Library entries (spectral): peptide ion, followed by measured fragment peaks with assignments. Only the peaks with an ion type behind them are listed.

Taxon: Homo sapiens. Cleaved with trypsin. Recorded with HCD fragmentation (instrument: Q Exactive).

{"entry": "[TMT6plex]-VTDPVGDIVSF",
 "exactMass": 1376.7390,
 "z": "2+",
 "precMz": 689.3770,
 "mz_array": [120.08, 166.09, 187.11, 230.17, 253.12, 301.24, 329.24, 369.18, 430.29, 545.31, 642.37, 713.44, 741.44, 798.46, 913.48, 1026.57],
 "intensity_array": [119, 191, 64, 288, 129, 92, 173, 59, 53, 878, 330, 53, 100, 61, 999, 80],
 "annotation": ["immonium F", "y1", "internal VS", "intact tag", "y2", "a1", "b1", "internal DPVG", "b2", "b3", "b4", "a5", "b5", "b6", "b7", "b8"]}
Confidence: 99%

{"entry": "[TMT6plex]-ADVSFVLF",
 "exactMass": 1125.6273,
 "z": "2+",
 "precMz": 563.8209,
 "mz_array": [120.08, 166.09, 230.17, 279.17, 301.21, 416.23, 515.30, 574.34, 584.32, 602.34, 721.41, 731.39, 749.40, 820.48, 848.47],
 "intensity_array": [676, 135, 144, 55, 29, 357, 182, 61, 415, 987, 462, 242, 999, 94, 203],
 "annotation": ["immonium F", "y1", "intact tag", "y2", "b1", "b2", "b3", "a4", "b4-H2O", "b4", "a5", "b5-H2O", "b5", "a6", "b6"]}
Confidence: 99%